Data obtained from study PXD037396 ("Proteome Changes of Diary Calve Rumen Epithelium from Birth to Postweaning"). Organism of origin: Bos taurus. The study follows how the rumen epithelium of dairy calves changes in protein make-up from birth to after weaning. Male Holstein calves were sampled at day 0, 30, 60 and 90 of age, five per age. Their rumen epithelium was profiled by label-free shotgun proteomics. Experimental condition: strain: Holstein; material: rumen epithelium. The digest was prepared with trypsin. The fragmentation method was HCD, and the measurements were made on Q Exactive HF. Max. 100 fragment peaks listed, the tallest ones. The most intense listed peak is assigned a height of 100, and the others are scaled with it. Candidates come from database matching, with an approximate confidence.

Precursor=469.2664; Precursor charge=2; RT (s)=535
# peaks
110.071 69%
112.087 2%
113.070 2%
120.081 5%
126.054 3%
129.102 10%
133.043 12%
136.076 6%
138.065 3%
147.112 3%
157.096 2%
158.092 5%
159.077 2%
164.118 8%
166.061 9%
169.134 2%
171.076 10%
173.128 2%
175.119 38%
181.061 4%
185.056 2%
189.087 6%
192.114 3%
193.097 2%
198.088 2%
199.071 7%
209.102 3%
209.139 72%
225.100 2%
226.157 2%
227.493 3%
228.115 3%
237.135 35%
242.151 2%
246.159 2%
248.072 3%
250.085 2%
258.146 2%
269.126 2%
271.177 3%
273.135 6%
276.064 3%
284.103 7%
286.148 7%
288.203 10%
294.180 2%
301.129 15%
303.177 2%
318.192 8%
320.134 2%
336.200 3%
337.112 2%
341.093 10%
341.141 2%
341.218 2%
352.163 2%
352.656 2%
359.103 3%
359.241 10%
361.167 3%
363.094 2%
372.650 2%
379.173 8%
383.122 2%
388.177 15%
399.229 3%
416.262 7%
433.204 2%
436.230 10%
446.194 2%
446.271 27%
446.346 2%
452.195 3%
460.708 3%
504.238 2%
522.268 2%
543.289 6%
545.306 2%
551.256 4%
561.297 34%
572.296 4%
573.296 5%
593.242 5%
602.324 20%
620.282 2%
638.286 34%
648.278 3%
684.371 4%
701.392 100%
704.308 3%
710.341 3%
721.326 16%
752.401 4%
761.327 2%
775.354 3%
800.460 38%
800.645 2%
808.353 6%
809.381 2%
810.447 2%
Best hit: HVVGEIQR (prob. 99%)
Monoisotopic mass: 936.5141 Da
Error: +4.4 ppm
Bonds covered: 7 of 7
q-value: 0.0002
Source protein: Galactokinase (GALK1, A6H768)
Protein's organism: Bos taurus
Order not shown by the fragments: none
Assigned peaks: imm. H 110.071, imm. R-NH3 112.087, int VG-CO 129.102, int VG 157.096, y1-NH3 158.092, y1 175.119, a2 209.139, b2 237.135, int IQ 242.151, y2-NH3 286.148, y2 303.177, b3-H2O 318.192, b3 336.200, y3-NH3 399.229, y3 416.262, b5 522.268, y4 545.306, y5 602.324, y6-NH3 684.371, y6 701.392, y7 800.460
Probable second peptide in the scan: ESC[Carbamidomethyl]DSALR, charge 2, m/z 469.21; its peaks: y2 288.203, y3 359.241, y4 446.271, y5 561.297, y6 721.326